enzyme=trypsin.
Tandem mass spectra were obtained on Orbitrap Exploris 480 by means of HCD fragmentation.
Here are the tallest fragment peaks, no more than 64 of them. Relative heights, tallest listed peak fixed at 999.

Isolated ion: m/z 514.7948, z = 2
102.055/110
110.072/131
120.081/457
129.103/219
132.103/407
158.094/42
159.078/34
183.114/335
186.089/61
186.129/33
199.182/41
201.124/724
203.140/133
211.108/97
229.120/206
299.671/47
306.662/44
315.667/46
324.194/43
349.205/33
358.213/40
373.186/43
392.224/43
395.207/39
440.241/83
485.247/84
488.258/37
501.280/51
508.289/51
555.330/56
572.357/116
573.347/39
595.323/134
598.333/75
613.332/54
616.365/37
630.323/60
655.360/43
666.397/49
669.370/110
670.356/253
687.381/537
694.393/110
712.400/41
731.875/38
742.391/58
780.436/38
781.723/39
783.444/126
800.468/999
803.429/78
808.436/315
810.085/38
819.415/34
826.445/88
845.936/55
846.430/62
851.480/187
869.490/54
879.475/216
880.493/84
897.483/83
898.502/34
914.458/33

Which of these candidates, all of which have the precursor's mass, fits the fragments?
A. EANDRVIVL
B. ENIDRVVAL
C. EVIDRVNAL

Answer: C
The matched b and y ions number 2 for A, 4 for B and 10 for C.

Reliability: 99%
Explained peaks: y7 at 800.468; a2 at 201.124; y6 at 687.381; y1 at 132.103; b7-H2O at 808.436; y6-NH3 at 670.356; b8-H2O at 879.475; b2 at 229.120; b5-H2O at 595.323; y2 at 203.140; y7-NH3 at 783.444; y5 at 572.357; a1 at 102.055; y6-H2O at 669.370; b6-H2O at 694.393; b2-H2O at 211.108; b7 at 826.445; internal DRVN at 485.247; b8 at 897.483; b8-H2O++ at 440.241; internal NA at 186.089; y5-NH3 at 555.330; a8 at 869.490; b5 at 613.332; b3-H2O at 324.194; y7-NH3++ at 392.224; internal NA-CO at 158.094; b6 at 712.400